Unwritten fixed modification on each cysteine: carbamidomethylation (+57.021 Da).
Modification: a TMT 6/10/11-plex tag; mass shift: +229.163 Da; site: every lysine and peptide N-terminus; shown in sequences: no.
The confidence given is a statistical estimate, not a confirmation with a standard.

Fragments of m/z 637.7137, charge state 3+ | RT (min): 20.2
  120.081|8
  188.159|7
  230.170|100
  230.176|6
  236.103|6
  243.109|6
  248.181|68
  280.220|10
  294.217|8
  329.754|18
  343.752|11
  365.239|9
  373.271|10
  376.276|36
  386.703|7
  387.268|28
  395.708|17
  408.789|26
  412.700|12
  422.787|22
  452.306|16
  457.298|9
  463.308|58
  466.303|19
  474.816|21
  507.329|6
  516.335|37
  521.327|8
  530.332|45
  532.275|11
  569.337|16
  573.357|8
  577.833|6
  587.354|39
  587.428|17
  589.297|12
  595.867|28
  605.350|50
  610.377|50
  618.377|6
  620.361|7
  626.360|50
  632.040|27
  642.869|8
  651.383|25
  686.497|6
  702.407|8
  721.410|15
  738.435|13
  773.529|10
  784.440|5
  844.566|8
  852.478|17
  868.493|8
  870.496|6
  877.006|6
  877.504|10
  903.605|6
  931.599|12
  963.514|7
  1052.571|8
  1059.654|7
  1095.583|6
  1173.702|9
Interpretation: KVSASQNQFSK (0.99)
Modified residues: only the fixed ones | Calculated mass: 1910.1194 Da | Bond coverage: 10 of 10 | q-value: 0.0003 | Precursor neutral mass: 1910.119 Da | Order not shown by the fragments: none
What each peak is:
  120.081 imm(F)
  230.170 tag ion
  243.109 QN internal
  294.217 b1 2+
  343.752 b2 2+
  376.276 y1
  387.268 b3 2+
  422.787 b4 2+
  457.298 b5-H2O 2+
  463.308 y2
  466.303 b5 2+
  521.327 b6-H2O 2+
  530.332 b6 2+
  587.354 b7 2+
  587.428 b1
  610.377 y3
  632.040 prec-NH3 3+
  642.869 b8-NH3 2+
  651.383 b8 2+
  686.497 b2
  721.410 y4-NH3
  738.435 y4
  773.529 b3
  844.566 b4
  852.478 y5
  903.605 a5
  931.599 b5
  963.514 y6-NH3
  1059.654 b6
  1173.702 b7

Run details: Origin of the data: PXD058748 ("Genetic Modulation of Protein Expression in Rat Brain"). Species: Rattus norvegicus. Recorded for this sample: material: whole brain. Cleaved with trypsin. These are HCD spectra acquired on Orbitrap Fusion.